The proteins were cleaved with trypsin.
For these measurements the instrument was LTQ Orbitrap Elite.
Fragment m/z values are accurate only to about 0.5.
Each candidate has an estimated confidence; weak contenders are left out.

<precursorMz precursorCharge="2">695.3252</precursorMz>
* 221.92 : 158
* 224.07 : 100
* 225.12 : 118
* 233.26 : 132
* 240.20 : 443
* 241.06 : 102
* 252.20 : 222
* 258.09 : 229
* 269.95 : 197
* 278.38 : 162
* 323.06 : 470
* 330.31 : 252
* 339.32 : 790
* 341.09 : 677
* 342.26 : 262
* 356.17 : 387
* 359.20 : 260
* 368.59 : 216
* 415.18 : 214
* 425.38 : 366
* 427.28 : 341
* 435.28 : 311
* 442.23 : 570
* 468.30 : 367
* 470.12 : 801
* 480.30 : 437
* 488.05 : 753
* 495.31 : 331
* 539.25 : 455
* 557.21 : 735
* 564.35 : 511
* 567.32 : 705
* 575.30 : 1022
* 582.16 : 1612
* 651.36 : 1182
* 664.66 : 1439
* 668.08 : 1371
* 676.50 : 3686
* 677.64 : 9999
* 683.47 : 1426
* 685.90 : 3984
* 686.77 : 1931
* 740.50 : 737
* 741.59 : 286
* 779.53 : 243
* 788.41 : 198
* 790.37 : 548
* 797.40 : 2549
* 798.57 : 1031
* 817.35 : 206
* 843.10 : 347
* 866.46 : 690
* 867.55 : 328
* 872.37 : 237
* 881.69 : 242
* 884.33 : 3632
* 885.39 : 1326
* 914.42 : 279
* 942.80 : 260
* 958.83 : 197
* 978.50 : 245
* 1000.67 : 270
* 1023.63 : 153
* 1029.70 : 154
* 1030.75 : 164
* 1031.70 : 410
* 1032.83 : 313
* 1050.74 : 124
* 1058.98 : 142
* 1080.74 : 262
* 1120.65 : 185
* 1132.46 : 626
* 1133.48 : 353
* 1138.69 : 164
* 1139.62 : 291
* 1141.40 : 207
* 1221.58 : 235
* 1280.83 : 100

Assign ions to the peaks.
685.90: p-H2O++; 884.33: y9+; 797.40: y8+; 582.16: y5+; 683.47: y6+; 885.39: y9+ iso1; 798.57: y8+ iso1; 575.30: b5-H2O+; 488.05: b4-H2O+; 740.50: y7+; 866.46: y9-H2O+; 341.09: b3-H2O+; 1132.46: y11+; 790.37: b8-H2O+; 564.35: y5-H2O+; 240.20: b2-H2O+; 1133.48: y11+ iso1; 495.31: y4+; 867.55: y9-H2O+ iso1; 741.59: y7+ iso1; 359.20: b3+; 1221.58: b12-H2O+; 258.09: b2+; 252.20: y2+

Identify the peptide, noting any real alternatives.
EQTFSGGTSQDTK(+4)
Est. probability: 99%
Next best: -